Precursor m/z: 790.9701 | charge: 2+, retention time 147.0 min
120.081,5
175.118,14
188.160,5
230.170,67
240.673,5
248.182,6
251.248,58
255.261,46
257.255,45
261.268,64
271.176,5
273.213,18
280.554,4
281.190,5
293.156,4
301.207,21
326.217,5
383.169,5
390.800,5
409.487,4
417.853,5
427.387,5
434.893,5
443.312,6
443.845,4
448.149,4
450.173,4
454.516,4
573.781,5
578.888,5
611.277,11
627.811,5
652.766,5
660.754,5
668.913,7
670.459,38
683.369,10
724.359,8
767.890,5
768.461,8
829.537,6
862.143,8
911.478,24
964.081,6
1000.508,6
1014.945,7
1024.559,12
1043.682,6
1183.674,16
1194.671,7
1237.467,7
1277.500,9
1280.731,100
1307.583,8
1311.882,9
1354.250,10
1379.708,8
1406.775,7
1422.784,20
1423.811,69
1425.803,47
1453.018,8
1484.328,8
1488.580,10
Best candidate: (tmt)-APGNNIDLIGVIR - high, 99%
Formula: C67[13C]4H122N19[15N]O20; Calculated mass: 1579.9249 Da; Mass error: +0.5 ppm; Explained intensity: 37%; Protein: Replication factor A1 (MGAL_10B047418, A0A8B6DDT6); Species: Mytilus galloprovincialis
Marked peaks:
- y1, 175.118
- tag ion, 230.170
- y2-NH3, 271.176
- a1, 273.213
- b1, 301.207
- internal PGNN, 383.169
- internal PGNNID, 611.277
- y6, 670.459
- b5, 683.369
- y7-NH3, 768.461
- b7, 911.478
- b8, 1024.559
- y11, 1183.674
- b10, 1194.671
- y12, 1280.731

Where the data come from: The specimen is from Mytilus galloprovincialis. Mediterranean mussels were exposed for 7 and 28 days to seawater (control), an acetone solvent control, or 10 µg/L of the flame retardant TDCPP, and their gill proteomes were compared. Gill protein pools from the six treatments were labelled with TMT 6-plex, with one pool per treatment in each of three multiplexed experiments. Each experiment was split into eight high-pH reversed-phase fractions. Proteins were subjected to digestion with trypsin. Acquisition instrument: LTQ Orbitrap Elite.